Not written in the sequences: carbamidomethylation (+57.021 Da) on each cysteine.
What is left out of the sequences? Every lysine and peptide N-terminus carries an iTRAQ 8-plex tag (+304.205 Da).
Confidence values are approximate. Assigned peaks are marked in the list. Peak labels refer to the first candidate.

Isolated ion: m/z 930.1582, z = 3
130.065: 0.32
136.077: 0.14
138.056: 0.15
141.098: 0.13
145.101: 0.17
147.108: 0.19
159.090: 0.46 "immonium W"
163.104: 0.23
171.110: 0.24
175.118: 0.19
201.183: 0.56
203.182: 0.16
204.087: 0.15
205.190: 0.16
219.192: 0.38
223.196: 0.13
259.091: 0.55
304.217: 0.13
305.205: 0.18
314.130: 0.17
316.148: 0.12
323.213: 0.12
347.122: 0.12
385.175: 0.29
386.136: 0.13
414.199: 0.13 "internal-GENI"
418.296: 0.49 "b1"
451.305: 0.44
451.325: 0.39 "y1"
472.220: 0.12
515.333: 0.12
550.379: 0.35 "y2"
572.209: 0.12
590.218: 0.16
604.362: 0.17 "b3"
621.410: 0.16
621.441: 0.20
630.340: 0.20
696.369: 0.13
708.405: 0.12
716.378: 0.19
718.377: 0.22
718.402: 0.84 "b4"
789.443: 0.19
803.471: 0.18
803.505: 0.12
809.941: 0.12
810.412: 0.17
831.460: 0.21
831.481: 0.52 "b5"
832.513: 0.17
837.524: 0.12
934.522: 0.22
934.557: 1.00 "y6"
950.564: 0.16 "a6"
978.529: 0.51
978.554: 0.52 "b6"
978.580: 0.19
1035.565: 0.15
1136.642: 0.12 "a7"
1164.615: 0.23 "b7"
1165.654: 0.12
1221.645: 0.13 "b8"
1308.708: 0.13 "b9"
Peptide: LGENIFWGSGSDWTPTDAVK [secure]
Modified residues: only the fixed ones
Share of listed intensity explained: 37%
Cleavages seen: 11 of 19
Precursor neutral mass: 2787.453 Da

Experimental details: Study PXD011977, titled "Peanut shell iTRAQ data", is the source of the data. The sample was obtained from Arachis hypogaea. The digesting enzyme was trypsin. Recorded on TripleTOF 5600.